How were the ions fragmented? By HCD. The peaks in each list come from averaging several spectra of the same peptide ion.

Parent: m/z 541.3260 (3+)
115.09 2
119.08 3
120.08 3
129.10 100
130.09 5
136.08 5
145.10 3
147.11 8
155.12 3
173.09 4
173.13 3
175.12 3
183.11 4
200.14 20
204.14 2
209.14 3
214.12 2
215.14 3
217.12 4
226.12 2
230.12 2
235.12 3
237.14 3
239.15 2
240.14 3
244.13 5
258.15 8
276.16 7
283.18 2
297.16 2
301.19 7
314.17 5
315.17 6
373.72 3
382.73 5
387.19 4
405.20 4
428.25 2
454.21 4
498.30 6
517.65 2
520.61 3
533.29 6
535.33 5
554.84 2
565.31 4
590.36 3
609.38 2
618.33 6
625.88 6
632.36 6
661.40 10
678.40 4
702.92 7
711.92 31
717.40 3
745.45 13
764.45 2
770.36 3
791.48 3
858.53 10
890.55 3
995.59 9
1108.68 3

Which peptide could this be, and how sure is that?
* AKTAAALHILVKEEK	99%

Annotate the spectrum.
129.10 y1-18; 130.09 y1-17; 145.10 internal-TA-28; 147.11 y1; 173.09 internal-TA; 183.11 b2-17; 200.14 b2; 214.12 internal-AAA; 226.12 internal-TAA-18; 244.13 internal-TAA; 258.15 y2-18; 276.16 y2; 283.18 b3-18; 301.19 b3; 315.17 internal-TAAA; 373.72 b8-18(2+); 382.73 b8(2+); 387.19 y3-18; 405.20 y3; 498.30 y8(2+); 517.65 y14(3+); 533.29 y4; 535.33 prec-18(3+); 554.84 y9(2+); 590.36 y10(2+); 625.88 y11(2+); 632.36 y5; 661.40 y12(2+); 702.92 y13-18(2+); 711.92 y13(2+); 745.45 y6; 764.45 b8; 858.53 y7; 995.59 y8; 1108.68 y9